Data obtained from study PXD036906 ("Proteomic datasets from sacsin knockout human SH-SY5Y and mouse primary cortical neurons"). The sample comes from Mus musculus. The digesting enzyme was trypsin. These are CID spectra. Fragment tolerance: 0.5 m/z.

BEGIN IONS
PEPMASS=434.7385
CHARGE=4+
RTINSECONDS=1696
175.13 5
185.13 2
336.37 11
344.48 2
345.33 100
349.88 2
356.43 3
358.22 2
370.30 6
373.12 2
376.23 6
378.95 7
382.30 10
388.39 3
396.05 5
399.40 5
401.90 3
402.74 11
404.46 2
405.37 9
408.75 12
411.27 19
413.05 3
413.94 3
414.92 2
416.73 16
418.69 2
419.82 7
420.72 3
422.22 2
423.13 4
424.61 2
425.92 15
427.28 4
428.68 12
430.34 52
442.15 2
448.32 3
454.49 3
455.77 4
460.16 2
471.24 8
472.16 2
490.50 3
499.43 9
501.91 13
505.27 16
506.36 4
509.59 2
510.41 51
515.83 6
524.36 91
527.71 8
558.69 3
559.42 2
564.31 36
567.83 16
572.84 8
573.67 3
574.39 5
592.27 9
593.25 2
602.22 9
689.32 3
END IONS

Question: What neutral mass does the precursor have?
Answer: Taking the proton mass 1.00728 off the m/z and then multiplying by 4 gives 1734.925 Da.

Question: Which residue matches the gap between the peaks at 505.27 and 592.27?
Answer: The gap equals 87.00 and corresponds to serine (S), which has a residue mass of 87.03.

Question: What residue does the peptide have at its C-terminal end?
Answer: The residue is lysine (K).

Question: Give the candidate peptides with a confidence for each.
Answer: [TMT6plex]-QLMHNGHPSEK[TMT6plex], probability 99%

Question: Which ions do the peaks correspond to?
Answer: 345.33 (y_4++); 524.36 (b_7++); 430.34 (p-H2O++++); 411.27 (b_9+++); 567.83 (y_8++); 505.27 (y_2); 382.30 (b_8+++); 602.22 (b_3); 592.27 (y_3); 499.43 (y_7++); 471.24 (b_2); 376.23 (y_1); 506.36 (y_2 isotope); 689.32 (y_4); 472.16 (b_2 isotope); 593.25 (y_3 isotope)

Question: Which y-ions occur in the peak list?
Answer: y1, y2, y3, y4, y7 and y8.